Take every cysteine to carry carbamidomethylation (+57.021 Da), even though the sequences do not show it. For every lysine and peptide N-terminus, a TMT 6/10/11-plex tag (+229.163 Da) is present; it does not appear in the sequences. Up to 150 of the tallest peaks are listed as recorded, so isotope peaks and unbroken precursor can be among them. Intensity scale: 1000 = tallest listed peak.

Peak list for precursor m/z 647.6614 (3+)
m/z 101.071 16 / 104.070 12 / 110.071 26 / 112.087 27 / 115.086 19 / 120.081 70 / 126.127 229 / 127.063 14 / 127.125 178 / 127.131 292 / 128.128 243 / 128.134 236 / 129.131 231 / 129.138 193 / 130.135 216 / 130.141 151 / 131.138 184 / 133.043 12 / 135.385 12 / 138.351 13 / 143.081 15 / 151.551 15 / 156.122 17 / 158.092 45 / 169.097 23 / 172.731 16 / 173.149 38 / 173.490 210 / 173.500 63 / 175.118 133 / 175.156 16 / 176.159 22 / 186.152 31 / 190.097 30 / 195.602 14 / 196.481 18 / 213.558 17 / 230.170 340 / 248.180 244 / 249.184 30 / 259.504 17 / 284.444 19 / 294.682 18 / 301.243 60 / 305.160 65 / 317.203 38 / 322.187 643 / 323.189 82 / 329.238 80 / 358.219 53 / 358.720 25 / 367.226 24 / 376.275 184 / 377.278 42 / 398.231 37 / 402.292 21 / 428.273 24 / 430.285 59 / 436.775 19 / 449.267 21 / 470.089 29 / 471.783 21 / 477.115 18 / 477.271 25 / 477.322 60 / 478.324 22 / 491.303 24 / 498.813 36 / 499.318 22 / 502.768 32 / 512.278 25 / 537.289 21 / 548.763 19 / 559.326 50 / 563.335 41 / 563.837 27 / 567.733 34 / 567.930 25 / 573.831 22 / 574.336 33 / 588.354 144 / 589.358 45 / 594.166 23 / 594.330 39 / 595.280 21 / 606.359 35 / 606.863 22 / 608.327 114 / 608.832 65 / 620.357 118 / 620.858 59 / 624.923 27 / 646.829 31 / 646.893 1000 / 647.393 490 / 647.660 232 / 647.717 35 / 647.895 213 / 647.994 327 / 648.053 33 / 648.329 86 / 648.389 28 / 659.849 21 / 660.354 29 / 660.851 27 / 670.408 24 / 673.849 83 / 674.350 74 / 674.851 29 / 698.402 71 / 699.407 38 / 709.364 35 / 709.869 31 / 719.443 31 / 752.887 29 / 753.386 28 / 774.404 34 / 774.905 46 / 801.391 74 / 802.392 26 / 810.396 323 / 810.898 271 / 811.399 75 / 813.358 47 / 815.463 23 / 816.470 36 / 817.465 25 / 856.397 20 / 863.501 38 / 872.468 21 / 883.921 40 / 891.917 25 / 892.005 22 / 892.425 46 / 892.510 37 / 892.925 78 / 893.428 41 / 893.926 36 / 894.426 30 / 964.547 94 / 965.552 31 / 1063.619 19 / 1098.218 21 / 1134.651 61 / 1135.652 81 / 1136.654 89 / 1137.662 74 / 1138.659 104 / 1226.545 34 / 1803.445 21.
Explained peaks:
* 175.118 = y1+ +R
* 322.187 = y2+ +F
* 595.280 = y5+ +ASD
* 813.358 = y7+ +SM
* 1226.545 = y12+
* 317.203 = b1+ +S
* 430.285 = b2+ +L
* 559.326 = b3+ +E
* 358.219 = b4++ +R
* 608.327 = b10++
* 673.849 = b11++ +M
* 709.364 = b12++ +A
* 752.887 = b13++ +S
* 810.396 = b14++ +D
* 883.921 = b15++ +F
* 158.092 = y1-NH3+
* 305.160 = y2-NH3+
* 698.402 = b4-NH3+
* 398.231 = b5-NH3++
* 477.271 = b7-NH3++
* 801.391 = b14-H2O++
* 402.292 = a2+
* 647.660 = p+++
* 112.087 = immonium R-NH3
* 120.081 = immonium F
* 230.170 = intact tag
* 126.127 = reporter ion
* 127.125 = reporter ion
* 127.131 = reporter ion
* 128.128 = reporter ion
* 128.134 = reporter ion
* 129.131 = reporter ion
* 129.138 = reporter ion
* 130.135 = reporter ion
* 130.141 = reporter ion
* 131.138 = reporter ion
* 323.189 = y2+ 13C
* 358.720 = b4++ 13C
* 608.832 = b10++ 13C
* 647.994 = p+++ 13C
* 648.329 = p+++ 13C2
* 674.350 = b11++ 13C
* 674.851 = b11++ 13C2
* 699.407 = b4-NH3+ 13C
* 709.869 = b12++ 13C
* 753.386 = b13++ 13C
* 810.898 = b14++ 13C
* 811.399 = b14++ 13C2
Possible peptides:
1) SLERPASSASMASDFR, probability 99%
Chemical formula: C78[13C]4H134N23[15N]O28S
Calculated mass: 1939.9625 Da
Error: -0.0 ppm
Intensity explained: 52%
Bonds covered: 11 of 15
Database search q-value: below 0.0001
Measured neutral mass: 1939.962 Da

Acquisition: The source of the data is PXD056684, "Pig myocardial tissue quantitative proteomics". Origin (species): Sus scrofa domesticus. The peptides result from digestion with trypsin. Mass spectrometer: Orbitrap Fusion. Fragmentation method: HCD.